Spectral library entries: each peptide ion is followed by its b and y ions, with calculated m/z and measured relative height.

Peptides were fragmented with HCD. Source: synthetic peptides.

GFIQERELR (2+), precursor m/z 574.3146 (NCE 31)
Peak: 175.119 / 77.6 "y1"
Peak: 205.097 / 12.6 "b2"
Peak: 287.177 / 21.7 "y4++"
Peak: 288.203 / 100.0 "y2"
Peak: 318.181 / 8.1 "b3"
Peak: 417.246 / 8.0 "y3"
Peak: 472.270 / 6.7 "y7++"
Peak: 731.383 / 8.1 "b6"
Peak: 860.426 / 70.8 "b7"
Peak: 973.510 / 8.2 "b8"

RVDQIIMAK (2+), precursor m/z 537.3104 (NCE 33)
Peak: 147.113 / 100.0 "y1"
Peak: 218.150 / 30.2 "y2"
Peak: 349.190 / 12.1 "y3"
Peak: 363.219 / 9.2 "b6++"
Peak: 371.204 / 12.2 "b3"
Peak: 462.274 / 7.9 "y4"
Peak: 499.262 / 16.0 "b4"
Peak: 612.346 / 42.4 "b5"
Peak: 725.430 / 43.6 "b6"
Peak: 856.471 / 49.5 "b7"
Peak: 927.508 / 23.7 "b8"

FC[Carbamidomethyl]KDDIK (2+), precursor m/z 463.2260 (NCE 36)
Peak: 147.113 / 100.0 "y1"
Peak: 260.197 / 53.7 "y2"
Peak: 308.106 / 25.2 "b2"
Peak: 333.631 / 8.5 "b5++"
Peak: 375.224 / 21.4 "y3"
Peak: 389.692 / 14.5 "y6++"
Peak: 436.201 / 2.6 "b3"
Peak: 490.251 / 42.9 "y4"
Peak: 551.228 / 11.8 "b4"
Peak: 618.346 / 43.5 "y5"
Peak: 666.255 / 30.1 "b5"
Peak: 778.376 / 32.2 "y6"

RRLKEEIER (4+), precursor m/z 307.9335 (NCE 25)
Peak: 157.108 / 3.8 "b2++"
Peak: 175.119 / 28.5 "y1"
Peak: 228.482 / 4.1 "b5+++"
Peak: 271.496 / 8.3 "b6+++"
Peak: 277.698 / 11.3 "b4++"
Peak: 304.162 / 100.0 "y2"
Peak: 342.219 / 15.1 "b5++"
Peak: 406.741 / 50.5 "b6++"
Peak: 417.246 / 39.2 "y3"
Peak: 546.288 / 4.9 "y4"

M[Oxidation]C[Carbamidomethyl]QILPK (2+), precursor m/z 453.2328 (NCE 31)
Peak: 147.113 / 27.7 "y1"
Peak: 244.166 / 100.0 "y2"
Peak: 308.073 / 10.4 "b2"
Peak: 357.250 / 22.6 "y3"
Peak: 436.132 / 16.4 "b3"
Peak: 470.334 / 7.5 "y4"
Peak: 549.216 / 23.0 "b4"
Peak: 598.392 / 12.5 "y5"
Peak: 662.300 / 6.3 "b5"
Peak: 758.423 / 13.9 "y6"

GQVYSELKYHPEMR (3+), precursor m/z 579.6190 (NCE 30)
Peak: 175.119 / 8.4 "y1"
Peak: 186.087 / 88.2 "b2"
Peak: 266.631 / 7.4 "y4++"
Peak: 285.156 / 19.7 "b3"
Peak: 306.159 / 17.8 "y2"
Peak: 335.160 / 1.3 "y5++"
Peak: 416.692 / 1.3 "y6++"
Peak: 435.202 / 1.7 "y3"
Peak: 480.740 / 6.6 "y7++"
Peak: 532.255 / 47.2 "y4"
Peak: 537.282 / 17.6 "y8++"
Peak: 601.803 / 9.1 "y9++"
Peak: 645.319 / 58.1 "y10++"
Peak: 669.314 / 30.9 "y5"
Peak: 726.851 / 100.0 "y11++"
Peak: 776.385 / 62.6 "y12++"
Peak: 777.378 / 11.0 "b7"
Peak: 832.377 / 41.5 "y6"
Peak: 960.472 / 15.7 "y7"
Peak: 1073.556 / 4.9 "y8"
Peak: 1202.599 / 1.4 "y9"
Peak: 1289.631 / 4.4 "y10"

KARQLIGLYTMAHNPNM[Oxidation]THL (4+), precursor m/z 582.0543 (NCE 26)
Peak: 132.102 / 46.8 "y1"
Peak: 269.161 / 14.4 "y2"
Peak: 299.195 / 14.6 "b5++"
Peak: 355.737 / 38.2 "b6++"
Peak: 356.240 / 14.9 "b3"
Peak: 364.673 / 15.8 "y6++"
Peak: 384.248 / 9.4 "b7++"
Peak: 440.790 / 58.2 "b8++"
Peak: 495.278 / 28.5 "b13+++"
Peak: 522.322 / 100.0 "b9++"
Peak: 533.293 / 49.2 "b14+++"
Peak: 641.787 / 22.2 "y11++"
Peak: 657.326 / 14.5 "y17+++"
Peak: 673.884 / 15.5 "b12++"
Peak: 710.467 / 14.5 "b6"
Peak: 723.319 / 30.2 "y12++"
Peak: 728.340 / 39.3 "y6"
Peak: 732.038 / 17.7 "b19+++"
Peak: 767.489 / 15.1 "b7"
Peak: 808.371 / 43.6 "y14++"
Peak: 880.573 / 36.6 "b8"

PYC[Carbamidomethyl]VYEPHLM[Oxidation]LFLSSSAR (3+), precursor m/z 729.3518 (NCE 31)
Peak: 175.119 / 25.1 "y1"
Peak: 261.123 / 42.0 "b2"
Peak: 421.154 / 31.2 "b3"
Peak: 507.252 / 16.0 "y5"
Peak: 520.222 / 13.3 "b4"
Peak: 523.724 / 13.5 "b8++"
Peak: 620.336 / 14.2 "y6"
Peak: 639.337 / 10.8 "y11++"
Peak: 687.864 / 100.0 "y12++"
Peak: 752.385 / 14.6 "y13++"
Peak: 767.405 / 24.1 "y7"
Peak: 812.328 / 8.3 "b6"
Peak: 833.917 / 29.8 "y14++"
Peak: 880.489 / 21.4 "y8"
Peak: 883.451 / 27.1 "y15++"
Peak: 963.466 / 62.9 "y16++"
Peak: 1027.524 / 21.9 "y9"
Peak: 1044.998 / 20.3 "y17++"
Peak: 1140.608 / 16.0 "y10"
Peak: 1374.720 / 13.7 "y12"

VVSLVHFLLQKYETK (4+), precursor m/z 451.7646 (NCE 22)
Peak: 147.113 / 0.8 "y1"
Peak: 199.144 / 9.7 "b2"
Peak: 248.160 / 4.8 "y2"
Peak: 270.637 / 0.4 "y4++"
Peak: 286.176 / 0.4 "b3"
Peak: 334.684 / 0.3 "y5++"
Peak: 377.203 / 0.3 "y3"
Peak: 398.714 / 0.3 "y6++"
Peak: 399.260 / 0.3 "b4"
Peak: 436.243 / 0.8 "y10+++"
Peak: 455.256 / 0.5 "y7++"
Peak: 469.266 / 4.3 "y11+++"
Peak: 506.961 / 2.8 "y12+++"
Peak: 511.798 / 0.8 "y8++"
Peak: 519.633 / 0.2 "b13+++"
Peak: 535.971 / 100.0 "y13+++"
Peak: 540.266 / 2.0 "y4"
Peak: 568.994 / 29.2 "y14+++"
Peak: 585.332 / 2.9 "y9++"
Peak: 653.861 / 8.0 "y10++"
Peak: 668.361 / 1.4 "y5"
Peak: 703.396 / 8.3 "y11++"
Peak: 759.938 / 2.5 "y12++"
Peak: 796.420 / 0.6 "y6"
Peak: 803.454 / 3.2 "y13++"
Peak: 909.504 / 0.3 "y7"
Peak: 1022.588 / 0.3 "y8"
Peak: 1169.656 / 0.2 "y9"

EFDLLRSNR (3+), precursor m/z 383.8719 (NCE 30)
Peak: 175.119 / 11.4 "y1"
Peak: 266.651 / 11.1 "y4++"
Peak: 289.162 / 0.7 "y2"
Peak: 323.193 / 46.1 "y5++"
Peak: 376.194 / 9.7 "y3"
Peak: 379.735 / 51.5 "y6++"
Peak: 437.249 / 100.0 "y7++"
Peak: 510.783 / 12.5 "y8++"

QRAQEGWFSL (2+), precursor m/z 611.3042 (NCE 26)
Peak: 132.102 / 21.9 "y1"
Peak: 219.134 / 74.2 "y2"
Peak: 285.167 / 4.8 "b2"
Peak: 356.204 / 1.5 "b3"
Peak: 366.202 / 18.3 "y3"
Peak: 428.707 / 21.6 "b7++"
Peak: 484.263 / 8.2 "b4"
Peak: 502.241 / 21.7 "b8++"
Peak: 545.757 / 25.1 "b9++"
Peak: 613.305 / 14.5 "b5"
Peak: 670.327 / 19.5 "b6"
Peak: 738.346 / 1.9 "y6"
Peak: 856.406 / 100.0 "b7"
Peak: 1003.474 / 89.0 "b8"
Peak: 1090.506 / 12.8 "b9"